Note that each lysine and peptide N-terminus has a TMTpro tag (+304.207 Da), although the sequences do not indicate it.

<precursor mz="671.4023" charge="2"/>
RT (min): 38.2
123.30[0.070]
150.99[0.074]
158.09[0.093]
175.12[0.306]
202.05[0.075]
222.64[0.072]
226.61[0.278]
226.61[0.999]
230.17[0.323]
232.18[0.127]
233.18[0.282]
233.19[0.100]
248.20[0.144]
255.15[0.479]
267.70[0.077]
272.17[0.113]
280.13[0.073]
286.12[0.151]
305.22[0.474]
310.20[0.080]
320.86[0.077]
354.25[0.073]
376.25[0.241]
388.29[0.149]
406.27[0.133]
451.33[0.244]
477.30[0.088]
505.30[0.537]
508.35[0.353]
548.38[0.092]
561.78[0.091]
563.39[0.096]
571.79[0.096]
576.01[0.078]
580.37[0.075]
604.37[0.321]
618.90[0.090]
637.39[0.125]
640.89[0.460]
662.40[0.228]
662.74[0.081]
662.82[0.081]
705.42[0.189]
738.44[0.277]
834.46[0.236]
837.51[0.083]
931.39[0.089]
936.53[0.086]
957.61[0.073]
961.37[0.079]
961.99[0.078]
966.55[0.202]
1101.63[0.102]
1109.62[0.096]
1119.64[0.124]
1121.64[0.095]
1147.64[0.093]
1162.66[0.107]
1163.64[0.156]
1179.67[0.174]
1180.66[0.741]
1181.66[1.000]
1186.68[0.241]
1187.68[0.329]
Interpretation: AEVTEGK 0.99
Modifications: only the fixed ones
Chemical formula: C46[13C]14H102N10[15N]4O19
Error: +7.7 ppm
Share of listed intensity explained: 28%
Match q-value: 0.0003
Source protein: G protein-regulated inducer of neurite outgrowth 1 (Gprin1, Q3UNH4)
Species: Mus musculus
Annotation:
- 305.22: whole tag
- 376.25: b1
- 451.33: y1
- 477.30: a2
- 505.30: b2
- 508.35: y2
- 604.37: b3
- 637.39: y3
- 662.40: prec-H2O 2+
- 705.42: b4
- 738.44: y4
- 834.46: b5
- 837.51: y5
- 966.55: y6

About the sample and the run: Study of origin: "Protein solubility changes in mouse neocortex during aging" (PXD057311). Biological source: Mus musculus. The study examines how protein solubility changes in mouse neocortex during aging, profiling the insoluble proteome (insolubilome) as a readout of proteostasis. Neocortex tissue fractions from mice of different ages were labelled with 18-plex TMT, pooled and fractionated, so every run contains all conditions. Experimental condition: run type: fraction series; material: neocortex; fraction: basic pH fraction 54. Proteins were digested with trypsin. Fragmentation by HCD; spectra measured on Orbitrap Exploris 480.